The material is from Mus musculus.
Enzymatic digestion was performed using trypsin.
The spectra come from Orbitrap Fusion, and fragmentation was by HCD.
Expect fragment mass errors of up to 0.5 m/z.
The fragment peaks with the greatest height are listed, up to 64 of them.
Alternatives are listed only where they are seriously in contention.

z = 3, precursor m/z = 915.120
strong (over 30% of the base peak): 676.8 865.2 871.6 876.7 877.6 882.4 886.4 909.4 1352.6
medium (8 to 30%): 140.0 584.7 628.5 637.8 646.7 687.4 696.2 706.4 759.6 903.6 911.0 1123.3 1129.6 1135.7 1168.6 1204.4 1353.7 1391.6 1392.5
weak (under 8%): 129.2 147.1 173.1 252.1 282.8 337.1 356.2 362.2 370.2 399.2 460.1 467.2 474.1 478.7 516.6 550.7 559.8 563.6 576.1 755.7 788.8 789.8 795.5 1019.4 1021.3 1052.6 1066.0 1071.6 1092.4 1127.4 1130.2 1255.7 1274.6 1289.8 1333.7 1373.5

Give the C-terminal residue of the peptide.
Lysine, written K.

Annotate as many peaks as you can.
y(1) 147.1, y(3) 362.2, y(9) 886.4, y(11) 1071.6, y(12) 1168.6, y(13) 1255.7, y(13)++ 628.5, y(14) 1352.6, y(14)++ 676.8, y(25)++ 1135.7, y(26)++ 1204.4, b(4) 337.1, b(5) 474.1, b(10) 903.6, b(13)++ 559.8, b(15)++ 646.7, b(16) 1391.6, b(16)++ 696.2, b(20)++ 865.2, b(15)-H2O 1274.6, b(15)-H2O++ 637.8, b(16)-H2O 1373.5, b(16)-H2O++ 687.4, y(12)++ or y(19)-H2O+++ 584.7, prec-H2O+++ 909.4, y(14) isotope 1353.7, b(16) isotope 1392.5

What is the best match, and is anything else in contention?
1. GAHAHSGPTSAGSSSVPSPGQPGSPSVSKK 99%

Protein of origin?
Protein piccolo (Pclo, Q9QYX7), residues 4575 to 4604.

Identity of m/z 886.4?
What appears at m/z 886.4 is y(9), namely the last 9 residues (PGSPSVSKK), charge 1+.

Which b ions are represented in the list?
b4, b5, b10, b13, b15, b16 and b20.